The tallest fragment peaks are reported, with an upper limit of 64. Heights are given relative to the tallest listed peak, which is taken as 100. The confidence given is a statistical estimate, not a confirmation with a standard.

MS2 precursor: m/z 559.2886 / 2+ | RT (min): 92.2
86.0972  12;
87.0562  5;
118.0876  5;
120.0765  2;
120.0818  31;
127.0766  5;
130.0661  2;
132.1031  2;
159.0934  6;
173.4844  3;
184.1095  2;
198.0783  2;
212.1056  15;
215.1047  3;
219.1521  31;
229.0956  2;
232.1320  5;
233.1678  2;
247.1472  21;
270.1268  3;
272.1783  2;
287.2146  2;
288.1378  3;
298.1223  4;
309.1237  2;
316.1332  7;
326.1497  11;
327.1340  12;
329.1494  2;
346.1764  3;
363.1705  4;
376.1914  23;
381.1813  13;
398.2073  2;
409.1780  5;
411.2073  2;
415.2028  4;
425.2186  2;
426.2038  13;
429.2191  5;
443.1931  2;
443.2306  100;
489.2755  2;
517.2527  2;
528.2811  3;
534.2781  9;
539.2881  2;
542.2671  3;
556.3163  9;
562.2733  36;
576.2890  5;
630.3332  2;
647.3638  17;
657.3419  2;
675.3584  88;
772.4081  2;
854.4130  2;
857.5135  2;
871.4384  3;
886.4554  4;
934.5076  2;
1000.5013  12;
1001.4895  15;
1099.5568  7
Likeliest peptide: FVEWIPNNV
Probability: 0.99
Formula: C54H76N12O14
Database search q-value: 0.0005
Peak labels:
118.0876  y1 +V
232.1320  y2 +N
346.1764  y3 +N
443.2306  y4 +P
556.3163  y5 +I
871.4384  y7 +EW
247.1472  b2 +FV
376.1914  b3 +E
562.2733  b4 +W
675.3584  b5 +I
772.4081  b6 +P
886.4554  b7 +N
1000.5013  b8 +N
215.1047  y2-17
329.1494  y3-17
425.2186  y4-18
426.2038  y4-17
539.2881  y5-17
854.4130  y7-17
657.3419  b5-18
219.1521  a2
534.2781  a4
647.3638  a5
184.1095  int PN-28
212.1056  int PN
229.0956  int NN
288.1378  int EW-28
298.1223  int EW-18
316.1332  int EW
326.1497  int PNN
411.2073  int EWI-18
415.2028  int VEW
429.2191  int EWI
86.0972  immonium L/I
87.0562  immonium N
120.0818  immonium F
159.0934  immonium W

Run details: Sampled organism(s): Homo sapiens. Proteolytic digestion was not part of the sample preparation. The instrument used was Orbitrap Fusion.